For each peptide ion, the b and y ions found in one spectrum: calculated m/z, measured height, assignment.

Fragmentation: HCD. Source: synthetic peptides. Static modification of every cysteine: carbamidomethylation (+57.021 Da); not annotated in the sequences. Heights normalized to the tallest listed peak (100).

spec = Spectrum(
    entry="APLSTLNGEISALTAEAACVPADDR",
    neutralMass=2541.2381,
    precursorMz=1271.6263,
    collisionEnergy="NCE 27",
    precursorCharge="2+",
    peakList={169.0972: (3, "b2"), 175.1190: (7, "y1"), 282.1812: (3, "b3"), 290.1459: (17, "y2"), 369.2133: (5, "b4"), 405.1729: (2, "y3"), 470.2609: (3, "b5"), 573.2627: (100, "y5"), 583.3450: (6, "b6"), 672.3311: (13, "y6"), 697.3879: (9, "b7"), 754.4094: (2, "b8"), 832.3618: (15, "y7"), 883.4520: (16, "b9"), 903.3989: (17, "y8"), 974.4360: (19, "y9"), 996.5360: (17, "b10"), 1083.5681: (3, "b11"), 1087.5233: (2, "y21^2"), 1103.4786: (12, "y10"), 1154.6052: (3, "b12"), 1174.5157: (11, "y11"), 1267.6892: (3, "b13"), 1275.5634: (18, "y12"), 1368.7369: (3, "b14"), 1388.6475: (13, "y13"), 1459.6846: (6, "y14"), 1546.7166: (16, "y15"), 1659.8007: (9, "y16"), 1845.8647: (3, "y18")}
)

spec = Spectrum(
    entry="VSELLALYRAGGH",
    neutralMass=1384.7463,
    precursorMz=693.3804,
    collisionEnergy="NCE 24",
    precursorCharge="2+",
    peakList={156.0768: (12, "y1"), 270.1197: (11, "y3"), 316.1503: (24, "b3"), 341.1568: (14, "y4"), 429.2344: (22, "b4"), 479.2669: (11, "y9^2"), 542.3184: (22, "b5"), 600.3302: (14, "y11^2"), 613.3555: (25, "b6"), 643.8462: (16, "y12^2"), 660.3212: (59, "y6"), 773.4053: (60, "y7"), 844.4424: (100, "y8"), 957.5265: (47, "y9"), 1045.6040: (10, "b9"), 1070.6106: (11, "y10"), 1230.6841: (18, "b12")}
)

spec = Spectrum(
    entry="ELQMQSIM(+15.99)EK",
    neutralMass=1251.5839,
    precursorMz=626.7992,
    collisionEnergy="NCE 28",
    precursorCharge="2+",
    peakList={147.1128: (9, "y1"), 243.1339: (13, "b2"), 276.1554: (13, "y2"), 371.1925: (25, "b3"), 376.1864: (4, "y6^2"), 423.1908: (40, "y3"), 441.7066: (6, "y7^2"), 502.2330: (5, "b4"), 505.7359: (12, "y8^2"), 536.2748: (19, "y4"), 562.2780: (5, "y9^2"), 623.3069: (87, "y5"), 751.3655: (65, "y6"), 882.4059: (100, "y7"), 977.4431: (3, "b8"), 1010.4645: (36, "y8")}
)

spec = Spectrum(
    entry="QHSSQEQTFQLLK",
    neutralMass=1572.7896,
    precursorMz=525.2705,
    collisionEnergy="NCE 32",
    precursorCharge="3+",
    peakList={147.1128: (81, "y1"), 187.1441: (2, "y3^2"), 220.5981: (3, "b4^2"), 260.1969: (49, "y2"), 266.1248: (30, "b2"), 284.6273: (13, "b5^2"), 324.7076: (9, "y5^2"), 349.1486: (25, "b6^2"), 353.1568: (14, "b3"), 373.2809: (49, "y3"), 375.2314: (4, "y6^2"), 413.1779: (3, "b7^2"), 440.1888: (41, "b4"), 463.7018: (3, "b8^2"), 501.3395: (43, "y4"), 537.2360: (1, "b9^2"), 568.2474: (43, "b5"), 648.4079: (72, "y5"), 697.2900: (26, "b6"), 749.4556: (100, "y6"), 825.3486: (7, "b7"), 877.5142: (20, "y7"), 926.3962: (3, "b8"), 1006.5568: (6, "y8"), 1073.4647: (2, "b9"), 1201.5232: (2, "b10")}
)

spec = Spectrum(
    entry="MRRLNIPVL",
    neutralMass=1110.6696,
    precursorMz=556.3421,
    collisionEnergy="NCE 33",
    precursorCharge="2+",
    peakList={132.1019: (12, "y1"), 231.1703: (17, "y2"), 288.1489: (6, "b2"), 328.2231: (100, "y3"), 336.1921: (52, "b5^2"), 392.7342: (33, "b6^2"), 441.2605: (92, "b7^2"), 444.2500: (8, "b3"), 490.7947: (65, "b8^2"), 671.3770: (12, "b5"), 784.4611: (19, "b6"), 824.5353: (15, "y7")}
)

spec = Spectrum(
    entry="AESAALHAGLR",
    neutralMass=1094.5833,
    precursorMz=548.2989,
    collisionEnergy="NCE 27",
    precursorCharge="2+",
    peakList={175.1190: (7, "y1"), 201.0870: (35, "b2"), 277.1639: (4, "y5^2"), 288.1190: (14, "b3"), 288.2030: (1, "y2"), 333.7059: (5, "y6^2"), 345.2245: (14, "y3"), 359.1561: (9, "b4"), 369.2245: (13, "y7^2"), 404.7430: (18, "y8^2"), 416.2616: (28, "y4"), 430.1932: (15, "b5"), 448.2591: (100, "y9^2"), 512.7803: (20, "y10^2"), 543.2773: (7, "b6"), 553.3205: (69, "y5"), 666.4045: (38, "y6"), 680.3362: (8, "b7"), 737.4417: (33, "y7"), 751.3734: (5, "b8"), 808.4788: (12, "y8"), 895.5108: (38, "y9"), 921.4789: (3, "b10")}
)

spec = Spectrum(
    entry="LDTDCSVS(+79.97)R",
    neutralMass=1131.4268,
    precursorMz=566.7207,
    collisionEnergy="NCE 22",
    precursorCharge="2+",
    peakList={175.1190: (23, "y1"), 229.1183: (100, "b2"), 330.1660: (21, "b3"), 342.1173: (15, "y2"), 441.1857: (6, "y3"), 445.1929: (22, "b4"), 452.6652: (47, "y7^2"), 510.1786: (9, "y8^2"), 528.2178: (22, "y4"), 605.2236: (12, "b5"), 688.2484: (26, "y5"), 803.2753: (32, "y6"), 904.3230: (88, "y7"), 1019.3500: (33, "y8")}
)

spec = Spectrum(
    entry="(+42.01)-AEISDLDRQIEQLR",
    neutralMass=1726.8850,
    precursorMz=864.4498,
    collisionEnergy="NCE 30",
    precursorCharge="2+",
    peakList={175.1190: (28, "y1"), 243.0975: (17, "b2"), 288.2030: (4, "y2"), 356.1816: (13, "b3"), 416.2616: (21, "y3"), 443.2137: (4, "b4"), 471.7776: (100, "y7^2"), 529.2911: (3, "y8^2"), 535.7593: (1, "b9^2"), 545.3042: (6, "y4"), 558.2406: (1, "b5"), 585.8331: (80, "y9^2"), 643.3466: (4, "y10^2"), 658.3882: (4, "y5"), 671.3246: (1, "b6"), 686.8626: (3, "y11^2"), 743.4046: (32, "y12^2"), 786.4468: (8, "y6"), 807.9259: (2, "y13^2"), 942.4527: (4, "b8"), 1070.5112: (4, "b9"), 1183.5953: (5, "b10"), 1312.6379: (12, "b11"), 1440.6965: (4, "b12"), 1553.7805: (4, "b13")}
)

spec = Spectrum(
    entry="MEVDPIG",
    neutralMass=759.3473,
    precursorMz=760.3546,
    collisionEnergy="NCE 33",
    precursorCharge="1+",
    peakList={189.1234: (9, "y2"), 261.0904: (56, "b2"), 286.1761: (100, "y3"), 360.1588: (7, "b3"), 401.2031: (16, "y4"), 475.1857: (17, "b4"), 572.2385: (9, "b5"), 685.3225: (5, "b6")}
)

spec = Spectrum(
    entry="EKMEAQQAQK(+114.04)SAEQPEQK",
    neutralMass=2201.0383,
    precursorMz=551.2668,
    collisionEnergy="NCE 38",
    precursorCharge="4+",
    peakList={147.1128: (10, "y1"), 251.1370: (13, "y4^2"), 258.1448: (29, "b2"), 275.1714: (22, "y2"), 389.1853: (8, "b3"), 404.2140: (7, "y3"), 501.2667: (100, "y4"), 518.2279: (7, "b4"), 562.2798: (2, "y14^3"), 579.7911: (5, "y9^2"), 589.2650: (10, "b5"), 605.2940: (1, "y15^3"), 629.3253: (5, "y5"), 717.3236: (11, "b6"), 758.3679: (7, "y6"), 787.3674: (2, "b13^2"), 829.4050: (11, "y7"), 845.3822: (5, "b7"), 916.4193: (24, "b8"), 1028.4736: (2, "b17^2"), 1044.4779: (5, "b9"), 1158.5750: (5, "y9")}
)

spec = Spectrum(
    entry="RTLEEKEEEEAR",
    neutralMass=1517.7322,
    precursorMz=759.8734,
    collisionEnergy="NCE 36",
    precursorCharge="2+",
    peakList={175.1190: (51, "y1"), 246.1561: (100, "y2"), 371.2401: (3, "b3"), 375.1987: (22, "y3"), 500.2827: (16, "b4"), 504.2412: (26, "y4"), 508.2564: (3, "b8^2"), 629.3253: (22, "b5"), 631.2990: (3, "y10^2"), 633.2839: (22, "y5"), 672.8175: (7, "b11^2"), 681.8228: (4, "y11^2"), 757.4203: (8, "b6"), 762.3264: (9, "y6"), 886.4629: (15, "b7"), 890.4214: (26, "y7"), 1015.5055: (18, "b8"), 1019.4640: (19, "y8"), 1144.5481: (20, "b9"), 1148.5066: (12, "y9"), 1261.5907: (17, "y10"), 1273.5907: (41, "b10"), 1344.6278: (12, "b11"), 1362.6383: (25, "y11")}
)